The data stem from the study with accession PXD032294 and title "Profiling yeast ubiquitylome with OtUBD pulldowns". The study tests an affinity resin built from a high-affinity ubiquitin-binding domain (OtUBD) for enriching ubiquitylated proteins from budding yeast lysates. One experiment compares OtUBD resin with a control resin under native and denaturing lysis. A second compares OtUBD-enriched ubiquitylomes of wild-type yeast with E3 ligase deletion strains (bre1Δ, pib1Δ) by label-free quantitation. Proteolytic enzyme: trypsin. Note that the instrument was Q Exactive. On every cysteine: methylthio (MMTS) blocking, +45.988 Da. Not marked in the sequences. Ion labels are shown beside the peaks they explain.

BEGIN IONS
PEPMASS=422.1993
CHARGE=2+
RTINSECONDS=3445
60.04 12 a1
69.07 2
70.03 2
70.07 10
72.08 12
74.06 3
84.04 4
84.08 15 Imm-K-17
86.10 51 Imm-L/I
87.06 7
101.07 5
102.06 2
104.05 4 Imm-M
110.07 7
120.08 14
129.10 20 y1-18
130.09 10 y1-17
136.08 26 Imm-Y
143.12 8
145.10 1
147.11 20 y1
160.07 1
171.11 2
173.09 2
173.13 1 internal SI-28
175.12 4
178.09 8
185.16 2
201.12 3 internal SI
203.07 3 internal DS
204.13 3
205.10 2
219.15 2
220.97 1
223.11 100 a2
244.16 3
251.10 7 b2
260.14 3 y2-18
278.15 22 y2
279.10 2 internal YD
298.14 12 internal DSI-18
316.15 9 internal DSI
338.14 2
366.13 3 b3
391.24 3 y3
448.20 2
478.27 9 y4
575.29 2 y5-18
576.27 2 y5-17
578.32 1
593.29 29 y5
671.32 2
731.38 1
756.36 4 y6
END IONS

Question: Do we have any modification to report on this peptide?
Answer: Nope.

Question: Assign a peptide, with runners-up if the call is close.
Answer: SYDSIMK
Confidence: 99%

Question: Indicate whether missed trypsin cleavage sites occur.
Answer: Missed sites: 0.

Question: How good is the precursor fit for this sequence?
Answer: The deviation from the calculated m/z of 422.1995 is -0.4 ppm.

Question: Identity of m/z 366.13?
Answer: At m/z 366.13: b3, corresponding to the first 3 residues (SYD), charge 1+.

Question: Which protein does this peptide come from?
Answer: Ras-related protein SEC4 (SEC4, P07560), residues 16 to 22.